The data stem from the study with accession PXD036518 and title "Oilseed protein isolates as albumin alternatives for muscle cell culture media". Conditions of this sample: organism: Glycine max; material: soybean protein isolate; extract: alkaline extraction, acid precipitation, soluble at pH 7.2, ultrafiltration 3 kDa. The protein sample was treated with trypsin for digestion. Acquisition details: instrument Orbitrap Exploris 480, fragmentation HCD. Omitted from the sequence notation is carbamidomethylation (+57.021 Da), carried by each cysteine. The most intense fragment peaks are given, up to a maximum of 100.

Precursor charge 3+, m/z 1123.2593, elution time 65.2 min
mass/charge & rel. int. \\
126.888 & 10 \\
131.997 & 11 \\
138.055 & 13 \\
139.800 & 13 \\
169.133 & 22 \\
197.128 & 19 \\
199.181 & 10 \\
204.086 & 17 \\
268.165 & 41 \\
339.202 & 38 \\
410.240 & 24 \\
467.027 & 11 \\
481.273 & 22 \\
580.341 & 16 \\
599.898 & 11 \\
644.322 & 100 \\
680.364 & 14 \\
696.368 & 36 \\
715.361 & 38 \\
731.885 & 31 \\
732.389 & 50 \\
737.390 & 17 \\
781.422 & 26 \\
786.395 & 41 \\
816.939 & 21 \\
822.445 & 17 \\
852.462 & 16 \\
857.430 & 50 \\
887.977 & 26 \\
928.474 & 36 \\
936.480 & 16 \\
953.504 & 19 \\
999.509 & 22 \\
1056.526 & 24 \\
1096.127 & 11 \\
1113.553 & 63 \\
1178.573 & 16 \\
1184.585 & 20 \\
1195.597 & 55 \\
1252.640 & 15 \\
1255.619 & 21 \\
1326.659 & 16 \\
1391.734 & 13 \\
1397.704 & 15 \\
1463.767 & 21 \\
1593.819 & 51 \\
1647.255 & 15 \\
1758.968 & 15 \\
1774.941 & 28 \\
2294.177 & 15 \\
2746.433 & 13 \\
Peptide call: NLGDLIANAAGGGAPVAVAAAPVAAAAGGAAAAAPAAEEK
Conf.: high, 90%
Formula: C145H239N43O49
Mass error: +0.9 ppm
Intensity explained: 64%
Backbone bonds with an ion: 16 of 39
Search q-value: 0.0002
Stretches of unproven order: N1-A10, G11-A14, P15-V16, A17-A21, P22-V23, P35-K40
Labelled peaks:
ion	m/z
y6	644.322
y7 +A	715.361
y8 +A	786.395
y9 +A	857.430
y10 +A	928.474
y11 +A	999.509
y12 +G	1056.526
y13 +G	1113.553
y14 +A	1184.585
y15 +A	1255.619
y16 +A	1326.659
y17 +A	1397.704
y19 +PV	1593.819
b10	953.504
b14	1195.597
b16 +PV	1391.734
b21	1774.941
b7-NH3	680.364
b10-NH3	936.480
b14-NH3	1178.573
int PV-CO	169.133
int PV	197.128
int APV	268.165
int APVA	339.202
int PVAAA	410.240
int PVAAAA	481.273